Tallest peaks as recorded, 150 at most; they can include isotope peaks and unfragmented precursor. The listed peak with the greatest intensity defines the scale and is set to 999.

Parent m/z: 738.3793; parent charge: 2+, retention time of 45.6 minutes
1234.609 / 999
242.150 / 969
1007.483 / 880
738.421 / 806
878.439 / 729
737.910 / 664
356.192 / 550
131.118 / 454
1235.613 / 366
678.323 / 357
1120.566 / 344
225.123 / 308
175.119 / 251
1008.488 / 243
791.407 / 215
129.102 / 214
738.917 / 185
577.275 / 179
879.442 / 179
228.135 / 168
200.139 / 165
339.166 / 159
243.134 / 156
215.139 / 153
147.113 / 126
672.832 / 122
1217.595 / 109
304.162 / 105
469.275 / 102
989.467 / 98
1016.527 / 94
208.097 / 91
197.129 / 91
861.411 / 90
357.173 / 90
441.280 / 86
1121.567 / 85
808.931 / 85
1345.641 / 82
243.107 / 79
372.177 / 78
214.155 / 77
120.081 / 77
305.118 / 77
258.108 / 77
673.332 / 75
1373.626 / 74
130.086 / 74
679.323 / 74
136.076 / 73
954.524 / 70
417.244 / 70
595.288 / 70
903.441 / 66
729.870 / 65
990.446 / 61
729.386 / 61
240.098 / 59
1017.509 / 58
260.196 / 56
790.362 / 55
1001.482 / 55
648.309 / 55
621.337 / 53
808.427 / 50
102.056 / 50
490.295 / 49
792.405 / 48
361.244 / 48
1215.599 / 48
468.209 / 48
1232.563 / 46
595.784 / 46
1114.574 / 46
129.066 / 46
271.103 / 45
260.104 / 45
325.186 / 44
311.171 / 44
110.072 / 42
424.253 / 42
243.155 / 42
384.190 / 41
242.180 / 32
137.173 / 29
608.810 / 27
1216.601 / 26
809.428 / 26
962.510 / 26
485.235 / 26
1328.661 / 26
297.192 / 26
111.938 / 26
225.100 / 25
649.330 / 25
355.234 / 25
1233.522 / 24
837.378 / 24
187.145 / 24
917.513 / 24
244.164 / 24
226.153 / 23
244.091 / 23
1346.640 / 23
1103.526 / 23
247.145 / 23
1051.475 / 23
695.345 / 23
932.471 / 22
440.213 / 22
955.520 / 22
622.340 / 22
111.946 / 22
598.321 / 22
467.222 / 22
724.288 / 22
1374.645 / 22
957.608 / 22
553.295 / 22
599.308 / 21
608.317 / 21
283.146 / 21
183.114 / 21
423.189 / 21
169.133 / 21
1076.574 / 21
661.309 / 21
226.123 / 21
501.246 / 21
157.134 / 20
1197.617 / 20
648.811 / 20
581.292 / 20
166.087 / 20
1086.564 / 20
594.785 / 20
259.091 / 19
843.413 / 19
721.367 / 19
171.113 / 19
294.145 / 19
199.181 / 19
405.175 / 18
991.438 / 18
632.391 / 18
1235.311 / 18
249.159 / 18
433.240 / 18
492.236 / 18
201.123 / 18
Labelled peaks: 102.056 = immonium E, 175.119 = y1, 183.114 = internal SL-H2O, 187.145 = internal LT-CO, 197.129 = internal LT-H2O, 200.139 = internal NL-CO, 201.123 = internal SL, 214.155 = a2, 215.139 = internal LT, 225.123 = b2-NH3, 228.135 = internal NL, 242.150 = b2, 243.107 = internal QN, 243.134 = internal LE, 304.162 = y2, 339.166 = b3-NH3, 356.192 = b3, 417.244 = y3, 441.280 = a4, 469.275 = b4, 485.235 = internal QNLE, 577.275 = y4, 581.292 = b5-NH3, 598.321 = b5, 672.832 = y11-H2O²⁺, 673.332 = y11-H2O²⁺ 13C, 678.323 = y5, 679.323 = y5 13C, 729.870 = parent-NH3²⁺, 791.407 = y6, 792.405 = y6 13C, 861.411 = y7-NH3, 878.439 = y7, 879.442 = y7 13C, 989.467 = y8-H2O, 990.446 = y8-NH3, 1007.483 = y8, 1008.488 = y8 13C, 1120.566 = y9, 1121.567 = y9 13C, 1234.609 = y10, 1235.613 = y10 13C, 1345.641 = y11-NH3, 1346.640 = y11-NH3 13C
Candidate peptides:
#1 LQNLESLTC[Carbamidomethyl]IER, 0.99
PTMs: carbamidomethylation on C9 | Bond coverage: 10 of 11 | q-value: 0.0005 | Protein: Dynein axonemal assembly factor 1 homolog (PSYICH_LOCUS9942, A0A9P0GGC6) | Measured neutral mass: 1474.744 Da

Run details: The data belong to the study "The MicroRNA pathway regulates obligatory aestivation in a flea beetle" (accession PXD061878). Biological source: Psylliodes chrysocephalus. Experimental condition: material: whole body, adult females (pool of 4). Protease for the digest: trypsin. Fragmentation by HCD; spectra measured on Q Exactive.